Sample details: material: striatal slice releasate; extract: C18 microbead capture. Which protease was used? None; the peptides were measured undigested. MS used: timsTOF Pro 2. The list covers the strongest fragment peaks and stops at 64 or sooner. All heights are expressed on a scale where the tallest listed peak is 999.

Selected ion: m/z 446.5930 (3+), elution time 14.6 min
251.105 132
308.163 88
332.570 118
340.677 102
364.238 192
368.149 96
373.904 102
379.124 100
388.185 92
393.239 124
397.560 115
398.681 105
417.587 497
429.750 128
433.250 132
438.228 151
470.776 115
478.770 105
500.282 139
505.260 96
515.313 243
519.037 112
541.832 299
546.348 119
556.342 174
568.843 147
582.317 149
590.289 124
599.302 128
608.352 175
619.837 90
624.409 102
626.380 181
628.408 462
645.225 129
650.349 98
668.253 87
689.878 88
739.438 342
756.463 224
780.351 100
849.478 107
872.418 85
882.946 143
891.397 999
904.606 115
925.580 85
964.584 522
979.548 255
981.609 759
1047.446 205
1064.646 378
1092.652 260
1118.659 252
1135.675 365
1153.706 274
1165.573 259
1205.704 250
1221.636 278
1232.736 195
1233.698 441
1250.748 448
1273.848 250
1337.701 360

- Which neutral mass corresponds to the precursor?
  Take the m/z, subtract 1.00728, multiply what remains by 3, and you get 1336.757 Da.

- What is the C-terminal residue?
  Residue: asparagine (N).

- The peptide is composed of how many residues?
  It has 12 residues.

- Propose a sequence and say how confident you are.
  SPATPKQLRLIN
Reliability: high

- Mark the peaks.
  y4 515.313, y5 628.408, y6 756.463, y8 981.609, y9(2+) 541.832, y10 1153.706, y11 1250.748, y11(3+) 417.587, b6 582.317, b9 979.548, b10 1092.652, b11 1205.704, y6-NH3 739.438, y8-NH3 964.584, y9-H2O 1064.646, y10-H2O 1135.675, y10-NH3(2+) 568.843, y11-H2O 1232.736, y11-NH3 1233.698